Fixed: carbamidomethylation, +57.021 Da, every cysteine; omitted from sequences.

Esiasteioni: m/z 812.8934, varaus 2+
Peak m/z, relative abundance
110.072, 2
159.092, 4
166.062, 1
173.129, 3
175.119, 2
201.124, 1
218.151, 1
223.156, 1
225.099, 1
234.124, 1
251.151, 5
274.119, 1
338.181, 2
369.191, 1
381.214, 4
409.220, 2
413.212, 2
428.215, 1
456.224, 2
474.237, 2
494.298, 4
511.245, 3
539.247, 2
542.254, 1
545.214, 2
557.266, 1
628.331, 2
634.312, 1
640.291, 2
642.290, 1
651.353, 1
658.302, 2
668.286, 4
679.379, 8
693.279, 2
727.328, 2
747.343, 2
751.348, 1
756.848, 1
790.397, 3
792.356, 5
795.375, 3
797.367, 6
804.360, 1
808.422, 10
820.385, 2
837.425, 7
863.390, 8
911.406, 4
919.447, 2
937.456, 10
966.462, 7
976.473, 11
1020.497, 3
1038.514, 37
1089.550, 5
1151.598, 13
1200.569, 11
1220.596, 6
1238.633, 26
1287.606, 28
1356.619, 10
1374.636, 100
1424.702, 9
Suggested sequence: IHSSYAEWLEAYR
Conf.: firm
Lower-ranked matches: none
Modifications: none; Formula: C75H105N19O22; Precursor error: +2.5 ppm; Share of listed intensity explained: 45%; Bond coverage: 9 of 12; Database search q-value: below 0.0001; Protein's organism: Toxoplasma gondii; Measured neutral mass: 1623.772 Da
Explained peaks: 110.072 is immonium H, 159.092 is immonium W, 175.119 is y(1)+, 223.156 is a(2)+, 225.099 is internal-HS, 251.151 is b(2)+, 338.181 is b(3)+, 409.220 is y(3)+, 634.312 is y(5)-NH3+, 651.353 is y(5)+, 747.343 is y(12)-H2O++, 837.425 is y(6)+, 966.462 is y(7)+, 1200.569 is y(9)+, 1287.606 is b(11)+, 1356.619 is y(11)-H2O+, 1374.636 is y(11)+
Another precursor seems to contribute: TVWSLTEEGQLYAK (2+), giving 201.124 is b(2)+, 218.151 is y(2)+, 381.214 is y(3)+, 474.237 is b(4)+, 494.298 is y(4)+, 679.379 is y(6)+, 808.422 is y(7)+, 1038.514 is y(9)+, 1151.598 is y(10)+, 1238.633 is y(11)+, 1424.702 is y(12)+

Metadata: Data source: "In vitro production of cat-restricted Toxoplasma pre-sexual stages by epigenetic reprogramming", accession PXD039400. Species listed for the study: Homo sapiens and Toxoplasma gondii RH. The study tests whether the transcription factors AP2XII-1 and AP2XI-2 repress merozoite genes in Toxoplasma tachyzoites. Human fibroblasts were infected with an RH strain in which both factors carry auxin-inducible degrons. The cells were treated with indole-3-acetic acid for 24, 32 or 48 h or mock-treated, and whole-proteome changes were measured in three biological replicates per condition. Infected human fibroblasts were lysed in cell lysis buffer. Proteins were stacked on a NuPAGE gel and digested in-gel with trypsin. NanoLC-MS/MS used a 200 cm µPAC column, a 360-min gradient and a Q Exactive HF. The sample: strain: RH AP2XII-1 mAID / AP2XI-2 mAID; material: infected human foreskin fibroblast cells; genotype: AP2XII-1 and AP2XI-2 conditional double knockdown (auxin-inducible degron); treatment: indole-3-acetic acid (AP2 depletion); time: 48 h; medium: DMEM with 10% fetal bovine serum. Cleavage enzyme: trypsin. Which instrument? Q Exactive HF.